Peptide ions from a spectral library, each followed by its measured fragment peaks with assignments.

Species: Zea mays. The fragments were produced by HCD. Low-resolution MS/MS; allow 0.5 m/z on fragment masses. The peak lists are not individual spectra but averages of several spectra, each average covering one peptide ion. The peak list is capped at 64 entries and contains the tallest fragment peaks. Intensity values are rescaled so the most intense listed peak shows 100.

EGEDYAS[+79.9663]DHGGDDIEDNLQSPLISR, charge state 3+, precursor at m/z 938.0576
129.13	15	?
136.12	18	imm(Y)
141.05	11	?
169.08	15	b2-H2O
175.13	18	y1
187.05	11	b2
201.09	10	?
211.16	11	?
216.02	10	?
226.14	10	?
227.17	15	?
230.02	11	?
245.14	17	y2-NH3
251.12	11	?
262.13	30	y2
270.10	11	?
272.17	19	?
298.13	15	b3-H2O
343.41	11	?
359.13	10	?
375.18	19	y3
413.11	27	b4-H2O
454.17	11	?
488.28	11	y4
570.30	12	?
585.45	72	y5
586.40	22	y5 M+1
672.47	100	y6
673.44	44	y6 M+1
716.79	18	y19+++
737.26	14	?
755.46	14	?
782.60	13	?
783.45	24	y7-NH3
784.39	13	y7-NH3 M+1
791.83	35	?
800.57	94	y7
801.52	46	y7 M+1
810.29	12	?
824.35	19	?
848.42	16	?
877.62	10	?
892.46	12	?
893.60	10	?
900.28	12	?
913.58	32	y8
914.64	18	y8 M+1
919.99	17	?
923.67	14	?
949.47	15	?
974.50	11	?
990.48	10	?
1027.70	22	y9
1088.10	14	?
1142.62	34	y10
1143.62	18	y10 M+1
1171.37	10	?
1187.29	20	?
1191.67	11	y21++
1265.67	13	?
1271.65	13	y11
1272.74	10	y11 M+1
1313.37	11	b12
1411.20	13	?
Reliability: fairly high
Close rivals: EGEDY[+79.9663]ASDHGGDDIEDNLQSPLISR (very low)

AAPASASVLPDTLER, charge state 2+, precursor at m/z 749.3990
730.35	100	y6
843.40	69	y7
844.41	28	y7 M+1
942.46	34	y8
1029.50	67	y9
1100.54	33	y10
1101.52	18	y10 M+1
1187.56	51	y11
1188.56	31	y11 M+1
1258.60	18	y12
Reliability: high

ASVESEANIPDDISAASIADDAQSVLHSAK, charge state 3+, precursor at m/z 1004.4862
159.18	5	b2
201.17	6	y2-NH3
217.22	5	?
229.18	7	?
240.22	13	b3-H2O
288.23	5	y3-NH3
305.29	9	y3
316.24	6	?
328.22	28	?
329.19	5	?
387.28	6	b4
402.22	5	?
413.31	11	?
438.31	5	?
441.31	12	?
442.35	16	y4
456.32	6	b5-H2O
468.31	7	?
510.33	6	?
515.36	6	?
528.34	6	y10++
555.44	15	y5
556.39	5	y5 M+1
581.35	6	?
585.39	8	b6-H2O
599.39	6	?
626.45	6	?
656.38	6	b7-H2O
670.48	7	?
739.48	7	?
741.50	8	y7
757.48	6	?
771.45	5	b8-NH3
788.47	7	b8
836.38	5	?
852.55	8	y8-NH3
869.59	5	y8
883.58	5	?
901.55	13	b9
902.55	5	b9 M+1
940.65	12	y9
941.64	5	y9 M+1
950.26	5	y19++
1047.34	9	y21-H2O++
1056.33	100	y21++
1057.22	28	?
1112.86	11	y22++
1113.68	6	?
1169.87	7	y23++
1170.66	16	y11
1171.62	10	y11 M+1
1205.46	6	y24++
1241.74	34	y12
1242.72	21	y12 M+1
1243.77	6	?
1354.81	10	y13
1355.79	7	y13 M+1
1441.86	20	y14
1442.81	16	y14 M+1
1512.87	12	y15
1513.87	10	y15 M+1
1583.90	6	y16
1670.97	11	y17
1671.96	9	y17 M+1
Reliability: high

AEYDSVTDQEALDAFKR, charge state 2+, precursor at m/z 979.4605
403.14	10	?
450.26	16	y3
521.24	67	y4
548.15	15	b5-H2O
620.24	9	?
636.32	33	y5
647.24	20	b6-H2O
747.37	8	?
749.41	20	y6
750.45	9	y6 M+1
820.42	40	y7
821.42	16	y7 M+1
893.48	12	?
949.49	33	y8
1060.49	17	y9-NH3
1077.54	41	y9
1078.49	19	y9 M+1
1175.55	7	y10-NH3
1192.55	34	y10
1193.53	20	y10 M+1
1275.56	7	y11-H2O
1293.62	100	y11
1294.61	49	y11 M+1
1392.72	18	y12
1479.72	16	y13
1480.74	9	y13 M+1
Reliability: high